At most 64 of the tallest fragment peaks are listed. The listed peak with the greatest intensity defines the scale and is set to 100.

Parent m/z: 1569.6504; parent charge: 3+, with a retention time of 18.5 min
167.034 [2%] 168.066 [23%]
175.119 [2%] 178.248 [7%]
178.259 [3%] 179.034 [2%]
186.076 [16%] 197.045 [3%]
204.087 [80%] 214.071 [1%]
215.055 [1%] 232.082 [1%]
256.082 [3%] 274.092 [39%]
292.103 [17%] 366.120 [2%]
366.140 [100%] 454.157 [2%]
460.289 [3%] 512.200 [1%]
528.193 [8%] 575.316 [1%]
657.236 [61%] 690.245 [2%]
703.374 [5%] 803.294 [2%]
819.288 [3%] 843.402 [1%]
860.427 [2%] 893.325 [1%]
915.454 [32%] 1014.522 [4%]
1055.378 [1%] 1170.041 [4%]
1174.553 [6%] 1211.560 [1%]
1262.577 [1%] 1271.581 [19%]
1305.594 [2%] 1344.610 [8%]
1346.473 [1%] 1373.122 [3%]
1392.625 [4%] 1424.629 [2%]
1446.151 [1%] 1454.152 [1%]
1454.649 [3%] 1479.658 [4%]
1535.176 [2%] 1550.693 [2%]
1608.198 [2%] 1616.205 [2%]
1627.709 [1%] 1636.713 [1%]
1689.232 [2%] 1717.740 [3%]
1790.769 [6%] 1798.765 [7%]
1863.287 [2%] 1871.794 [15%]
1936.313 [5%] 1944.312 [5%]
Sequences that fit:
1. GLTFQQNASSMC(+57.02)VPDQDTAIR, glycosylated (about 2368 Da of glycan, composition uncertain) (0.90)
Observed mass: 4705.929 Da
Annotated peaks:
168.07,oxonium HexNAc-2H2O
175.12,y1
186.08,oxonium HexNAc-H2O
204.09,oxonium HexNAc
274.09,oxonium NeuAc-H2O
292.10,oxonium NeuAc
366.14,oxonium HexHexNAc
460.29,y4
512.20,oxonium HexHexNAcFuc
528.19,oxonium Hex2HexNAc
575.32,y5
657.24,oxonium HexHexNAcNeuAc
703.37,y6
843.40,b8-NH3
860.43,b8
915.45,y8
1014.52,y9
1170.04,Y0^2+
1174.55,y10
1271.58,Y1^2+
1305.59,y11
1344.61,Y1+Fuc^2+
1373.12,Y2^2+
1392.63,y12
1424.63,b13
1446.15,Y2+Fuc^2+
1454.15,Y3^2+
1454.65,Y3^2+ M+1
1479.66,y13
1535.18,Y4^2+
1550.69,y14
1616.21,Y5^2+
1636.71,b15

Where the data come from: Material from Homo sapiens was analysed. Peptides were produced with trypsin as the protease. Instrument: Orbitrap Fusion Lumos; fragmentation: HCD.